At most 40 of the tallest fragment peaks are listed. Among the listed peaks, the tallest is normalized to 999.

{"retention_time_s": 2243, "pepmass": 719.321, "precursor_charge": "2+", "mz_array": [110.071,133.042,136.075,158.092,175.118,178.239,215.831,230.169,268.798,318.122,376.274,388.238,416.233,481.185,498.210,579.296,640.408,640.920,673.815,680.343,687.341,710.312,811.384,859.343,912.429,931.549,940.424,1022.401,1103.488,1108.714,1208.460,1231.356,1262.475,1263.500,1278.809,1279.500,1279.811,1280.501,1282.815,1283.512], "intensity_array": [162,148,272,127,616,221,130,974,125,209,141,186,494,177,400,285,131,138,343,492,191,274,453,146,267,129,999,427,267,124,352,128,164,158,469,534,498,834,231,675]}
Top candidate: [+229.1629]-GEYTMEYC[+57.0215]R
ID confidence: very high, 99%
Mods: a TMT 6/10/11-plex tag on the N-terminus and carbamidomethylation on C8; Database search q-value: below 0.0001; Protein's organism: Felis catus; Measured neutral mass: 1436.627 Da; Residues the ladder does not order: G1-E2
Ions assigned:
- C(cam) immonium, 133.042
- Y immonium, 136.075
- y1-NH3, 158.092
- y1, 175.118
- tag ion, 230.169
- y2-NH3, 318.122
- a2, 388.238
- b2, 416.233
- y3-NH3, 481.185
- y3, 498.210
- b3, 579.296
- b4, 680.343
- precursor-H2O++, 710.312
- b5, 811.384
- y6, 859.343
- a6, 912.429
- b6, 940.424
- y7, 1022.401
- b7, 1103.488

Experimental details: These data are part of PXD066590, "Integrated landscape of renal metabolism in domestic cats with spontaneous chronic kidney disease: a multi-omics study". The sample comes from Felis catus. Sample details: material: kidney cortex. Peptides were produced with trypsin as the protease. The mass spectrometer was Orbitrap Fusion Lumos.